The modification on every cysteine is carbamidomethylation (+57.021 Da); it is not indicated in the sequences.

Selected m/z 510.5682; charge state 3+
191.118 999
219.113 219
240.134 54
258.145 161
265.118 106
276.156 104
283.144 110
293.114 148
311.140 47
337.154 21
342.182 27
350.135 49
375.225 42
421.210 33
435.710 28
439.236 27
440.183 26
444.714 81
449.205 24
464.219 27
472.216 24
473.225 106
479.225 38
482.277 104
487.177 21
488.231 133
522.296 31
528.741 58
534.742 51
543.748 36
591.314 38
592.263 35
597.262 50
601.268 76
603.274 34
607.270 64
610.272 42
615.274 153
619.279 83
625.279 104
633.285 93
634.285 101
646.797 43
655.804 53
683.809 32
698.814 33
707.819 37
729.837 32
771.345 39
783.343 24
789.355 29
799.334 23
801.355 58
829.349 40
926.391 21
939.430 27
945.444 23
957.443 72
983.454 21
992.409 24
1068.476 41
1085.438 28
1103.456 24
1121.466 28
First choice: unassigned
Neutral mass: 1528.683 Da

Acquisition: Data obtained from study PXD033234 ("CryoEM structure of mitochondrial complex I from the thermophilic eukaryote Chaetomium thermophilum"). The sample was taken from Thermochaetoides thermophila. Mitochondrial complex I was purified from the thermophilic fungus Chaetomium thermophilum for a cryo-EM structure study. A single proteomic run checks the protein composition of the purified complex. The sample: material: purified mitochondrial complex I. The protease used was trypsin. Fragmentation: HCD; instrument: Orbitrap Fusion Lumos.